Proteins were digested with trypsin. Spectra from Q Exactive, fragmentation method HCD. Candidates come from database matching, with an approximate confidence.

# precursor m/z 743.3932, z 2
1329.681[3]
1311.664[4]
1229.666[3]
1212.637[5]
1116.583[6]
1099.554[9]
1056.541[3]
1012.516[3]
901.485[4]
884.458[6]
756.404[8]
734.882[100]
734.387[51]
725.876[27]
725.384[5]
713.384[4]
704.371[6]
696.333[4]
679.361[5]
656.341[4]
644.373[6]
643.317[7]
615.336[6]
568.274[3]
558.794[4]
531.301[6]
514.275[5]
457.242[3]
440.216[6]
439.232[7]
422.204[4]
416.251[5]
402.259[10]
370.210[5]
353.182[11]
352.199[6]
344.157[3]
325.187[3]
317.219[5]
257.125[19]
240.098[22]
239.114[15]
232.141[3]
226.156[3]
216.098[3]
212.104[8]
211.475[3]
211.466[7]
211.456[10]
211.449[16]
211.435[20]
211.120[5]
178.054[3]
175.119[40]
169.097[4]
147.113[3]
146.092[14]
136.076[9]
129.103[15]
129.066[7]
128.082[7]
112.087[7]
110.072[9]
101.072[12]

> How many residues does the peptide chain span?
Its length is 12 residues.

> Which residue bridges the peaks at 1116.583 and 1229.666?
The match is leucine or isoleucine (L/I): gap 113.083, residue mass 113.084.

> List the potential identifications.
* QQLSQQLEEARR (confident, 99%)

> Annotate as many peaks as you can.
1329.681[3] [unassigned]
1311.664[4] [b11]
1229.666[3] [y10]
1212.637[5] [y10-NH3]
1116.583[6] [y9]
1099.554[9] [y9-NH3]
1056.541[3] [unassigned]
1012.516[3] [y8-NH3]
901.485[4] [y7]
884.458[6] [y7-NH3]
756.404[8] [y6-NH3]
734.882[100] [precursor-NH3++]
734.387[51] [precursor-H2O++]
725.876[27] [unassigned]
725.384[5] [unassigned]
713.384[4] [unassigned]
704.371[6] [unassigned]
696.333[4] [b6-NH3]
679.361[5] [y11++]
656.341[4] [b11++]
644.373[6] [unassigned]
643.317[7] [y5-NH3]
615.336[6] [y10++]
568.274[3] [b5-NH3]
558.794[4] [y9++]
531.301[6] [y4]
514.275[5] [y4-NH3]
457.242[3] [b4]
440.216[6] [b4-NH3]
439.232[7] [b4-H2O]
422.204[4] [unassigned]
416.251[5] [unassigned]
402.259[10] [y3]
370.210[5] [b3]
353.182[11] [b3-NH3]
352.199[6] [b3-H2O]
344.157[3] [internal SQQ]
325.187[3] [unassigned]
317.219[5] [unassigned]
257.125[19] [b2]
240.098[22] [b2-NH3]
239.114[15] [b2-H2O]
232.141[3] [unassigned]
226.156[3] [unassigned]
216.098[3] [internal SQ]
212.104[8] [unassigned]
211.475[3] [unassigned]
211.466[7] [unassigned]
211.456[10] [unassigned]
211.449[16] [unassigned]
211.435[20] [unassigned]
211.120[5] [unassigned]
178.054[3] [unassigned]
175.119[40] [y1]
169.097[4] [unassigned]
147.113[3] [unassigned]
146.092[14] [unassigned]
136.076[9] [unassigned]
129.103[15] [unassigned]
129.066[7] [unassigned]
128.082[7] [unassigned]
112.087[7] [immonium R-NH3]
110.072[9] [unassigned]
101.072[12] [a1]

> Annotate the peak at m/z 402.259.
The ion y3 accounts for m/z 402.259: the last 3 residues (ARR), charge 1+.

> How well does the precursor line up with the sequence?
m/z calculated: 743.3921. Resulting error: +1.5 ppm.

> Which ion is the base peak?
m/z 734.882 represents precursor-NH3++, namely the whole peptide after loss of ammonia.